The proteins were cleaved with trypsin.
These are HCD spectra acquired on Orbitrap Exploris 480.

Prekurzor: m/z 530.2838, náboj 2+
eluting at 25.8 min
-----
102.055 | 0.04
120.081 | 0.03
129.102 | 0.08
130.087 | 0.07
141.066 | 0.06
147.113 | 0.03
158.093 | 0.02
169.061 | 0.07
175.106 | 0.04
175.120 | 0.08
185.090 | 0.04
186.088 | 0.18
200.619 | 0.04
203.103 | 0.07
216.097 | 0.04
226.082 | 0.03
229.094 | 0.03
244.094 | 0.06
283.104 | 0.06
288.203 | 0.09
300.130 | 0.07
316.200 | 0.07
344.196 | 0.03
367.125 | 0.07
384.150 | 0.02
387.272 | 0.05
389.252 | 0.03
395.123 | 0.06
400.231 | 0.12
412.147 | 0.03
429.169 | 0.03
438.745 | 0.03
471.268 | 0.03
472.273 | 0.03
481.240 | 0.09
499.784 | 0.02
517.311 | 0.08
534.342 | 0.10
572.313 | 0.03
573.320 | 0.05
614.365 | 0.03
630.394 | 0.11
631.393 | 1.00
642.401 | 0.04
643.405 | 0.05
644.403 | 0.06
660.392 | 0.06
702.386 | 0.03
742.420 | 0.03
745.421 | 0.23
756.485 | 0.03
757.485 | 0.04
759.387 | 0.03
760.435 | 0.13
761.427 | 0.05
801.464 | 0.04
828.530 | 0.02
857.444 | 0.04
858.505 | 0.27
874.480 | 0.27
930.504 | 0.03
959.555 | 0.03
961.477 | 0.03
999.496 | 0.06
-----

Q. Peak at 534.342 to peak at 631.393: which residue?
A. A difference of 97.051 is observed; it matches proline (P), residue mass 97.053.

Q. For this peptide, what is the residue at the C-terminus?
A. Arginine (R)

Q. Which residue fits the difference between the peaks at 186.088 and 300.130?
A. For a gap of 114.042, the match is asparagine (N), with residue mass 114.043.

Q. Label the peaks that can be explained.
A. 102.055 is immonium E, 120.081 is immonium F, 158.093 is a2, 169.061 is b2-17, 175.120 is y1, 186.088 is b2, 216.097 is internal NE-28, 226.082 is internal NE-18, 229.094 is internal NN, 244.094 is internal NE, 283.104 is b3-17, 288.203 is y2, 300.130 is b3, 316.200 is y5^2, 344.196 is internal PFV, 387.272 is y3, 412.147 is b4-17, 429.169 is b4, 517.311 is y4-17, 534.342 is y4, 614.365 is y5-17, 631.393 is y5, 742.420 is y6-18, 760.435 is y6, 874.480 is y7

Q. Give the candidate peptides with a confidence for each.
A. {"ANNEPFVIR": "99%"}

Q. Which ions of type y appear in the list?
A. y1, y2, y3, y4, y5, y6 and y7.

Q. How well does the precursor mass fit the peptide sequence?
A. +2.0 ppm, based on a calculated m/z of 530.2827.

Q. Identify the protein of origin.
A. Glutamate--tRNA ligase (gltX, F0RHB1, Cellulophaga lytica), residues 155 to 163.

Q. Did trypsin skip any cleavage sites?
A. No.